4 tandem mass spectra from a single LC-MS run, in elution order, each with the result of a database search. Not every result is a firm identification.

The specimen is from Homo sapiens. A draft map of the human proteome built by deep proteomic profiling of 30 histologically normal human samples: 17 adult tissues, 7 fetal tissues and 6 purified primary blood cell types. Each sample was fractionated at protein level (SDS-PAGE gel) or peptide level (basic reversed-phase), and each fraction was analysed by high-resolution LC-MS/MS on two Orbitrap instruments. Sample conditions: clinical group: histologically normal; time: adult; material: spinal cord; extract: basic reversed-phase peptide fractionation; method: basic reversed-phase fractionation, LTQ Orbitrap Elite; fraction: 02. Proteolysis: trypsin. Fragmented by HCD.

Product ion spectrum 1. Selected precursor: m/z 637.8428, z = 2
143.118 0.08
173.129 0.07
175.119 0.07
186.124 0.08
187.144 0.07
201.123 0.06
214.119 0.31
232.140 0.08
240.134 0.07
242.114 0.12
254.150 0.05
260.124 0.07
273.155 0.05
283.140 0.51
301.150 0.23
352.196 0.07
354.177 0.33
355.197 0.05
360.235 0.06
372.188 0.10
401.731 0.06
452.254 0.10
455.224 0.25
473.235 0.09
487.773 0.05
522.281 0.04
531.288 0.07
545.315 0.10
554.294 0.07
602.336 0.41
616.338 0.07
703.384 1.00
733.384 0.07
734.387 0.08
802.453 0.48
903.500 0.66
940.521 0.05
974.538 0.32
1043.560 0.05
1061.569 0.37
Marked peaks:
ion	m/z
y1	175.119
y2	232.140
y3	360.235
y5	545.315
y6	602.336
y7	703.384
y7++	352.196
y8	802.453
y8++	401.731
y9	903.500
y9++	452.254
y10	974.538
y10++	487.773
y11	1061.569
y11++	531.288
b2	214.119
b3	301.150
b4	372.188
b5	473.235
b11++	522.281
b3-H2O	283.140
b4-H2O	354.177
b5-H2O	455.224
b6-H2O	554.294
a2	186.124
a3	273.155
int. LS-CO	173.129
int. LS	201.123
int. SAT-H2O	242.114
int. SAT	260.124
Rank 1: (carb)-GLSATVTGGQKGR
Reliability: 0.99
Alternatives: none
Chemical formula: C51H91N19O19
Matched intensity: 91%
From protein: Myelin proteolipid protein (PLP1, P60201)

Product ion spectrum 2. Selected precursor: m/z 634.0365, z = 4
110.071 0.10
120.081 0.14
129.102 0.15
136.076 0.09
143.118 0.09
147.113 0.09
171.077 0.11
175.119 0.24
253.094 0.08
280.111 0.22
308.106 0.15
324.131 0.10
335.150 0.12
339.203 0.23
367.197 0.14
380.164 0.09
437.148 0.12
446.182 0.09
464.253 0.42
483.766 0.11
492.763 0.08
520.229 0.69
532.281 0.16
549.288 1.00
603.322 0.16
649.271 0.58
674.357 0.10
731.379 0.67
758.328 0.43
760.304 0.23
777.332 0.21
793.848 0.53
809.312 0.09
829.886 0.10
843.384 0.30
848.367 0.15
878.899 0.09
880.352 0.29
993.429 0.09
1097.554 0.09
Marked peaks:
ion	m/z
y1	175.119
y2	335.150
y4	520.229
y5	649.271
y6	777.332
y7	848.367
b2	308.106
b3	437.148
b6	809.312
b7	880.352
b8	993.429
b13++	758.328
b14++	793.848
b15++	843.384
b16++	878.899
y3-NH3	446.182
y6-NH3	760.304
y6-H2O++	380.164
a2	280.111
int. HD	253.094
int. AHD	324.131
Imm-H	110.071
Imm-F	120.081
Rank 1: C(cam)FEKN(deam)EAIQAAHDAVAQEGQC(cam)R
Reliability: 0.99
Alternatives: none
Chemical formula: C103H161N33O38S2
Matched intensity: 58%
From protein: Ubiquitin carboxyl-terminal hydrolase isozyme L1 (UCHL1, P09936)

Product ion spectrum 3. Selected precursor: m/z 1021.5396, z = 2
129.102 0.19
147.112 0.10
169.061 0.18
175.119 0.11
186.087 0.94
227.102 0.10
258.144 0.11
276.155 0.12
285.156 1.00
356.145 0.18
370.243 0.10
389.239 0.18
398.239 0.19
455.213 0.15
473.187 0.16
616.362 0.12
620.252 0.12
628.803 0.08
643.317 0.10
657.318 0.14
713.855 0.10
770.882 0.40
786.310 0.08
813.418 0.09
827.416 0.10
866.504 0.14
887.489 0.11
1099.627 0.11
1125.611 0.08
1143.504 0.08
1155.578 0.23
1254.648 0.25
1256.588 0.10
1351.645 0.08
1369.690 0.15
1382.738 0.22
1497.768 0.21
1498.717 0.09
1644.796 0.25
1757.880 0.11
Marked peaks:
ion	m/z
y1	147.112
y2	276.155
y3	389.239
y5	616.362
y7	866.504
y9	1155.578
y10	1254.648
y11	1382.738
y12	1497.768
b2	186.087
b3	285.156
b4	398.239
b8	887.489
b11++	657.318
b12++	713.855
b13++	770.882
b14++	827.416
y1-H2O	129.102
y2-H2O	258.144
b2-NH3	169.061
b6-NH3	643.317
a4	370.243
Rank 1: GQVLFDKVC(cam)EHLNLLEK
Reliability: 0.99
Alternatives: none
Chemical formula: C91H148N24O27S
Matched intensity: 71%

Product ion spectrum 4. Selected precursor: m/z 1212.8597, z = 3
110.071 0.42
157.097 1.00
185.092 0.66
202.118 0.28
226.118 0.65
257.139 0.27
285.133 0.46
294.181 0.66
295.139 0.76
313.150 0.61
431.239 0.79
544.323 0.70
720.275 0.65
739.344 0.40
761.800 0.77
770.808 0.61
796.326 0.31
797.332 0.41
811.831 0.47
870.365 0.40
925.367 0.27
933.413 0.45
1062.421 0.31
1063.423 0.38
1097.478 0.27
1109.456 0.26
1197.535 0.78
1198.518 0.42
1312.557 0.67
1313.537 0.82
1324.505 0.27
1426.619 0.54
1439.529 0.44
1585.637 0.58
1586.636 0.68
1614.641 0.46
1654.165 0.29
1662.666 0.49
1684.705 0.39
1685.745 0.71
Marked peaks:
ion	m/z
y2	294.181
y3	431.239
y4	544.323
y9	1197.535
y10	1312.557
b2	185.092
b3	313.150
y21-NH3++	1313.537
b3-H2O	295.139
a2	157.097
int. PQ	226.118
int. HF-CO	257.139
int. HF	285.133
Imm-H	110.071
Rank 1: SPQPPVEEEDEHFDDTVVC(cam)LDTYNC(cam)DLHFK via the M+1 peak
Reliability: 0.70
Alternatives: SPQPPVEEEDEHFDDTVVC(cam)LDTYN(deam)C(cam)DLHFK (confidence 0.20)
The extra dalton could be deamidation or an isotope peak.
From protein: Heterogeneous nuclear ribonucleoprotein U (HNRNPU, Q00839)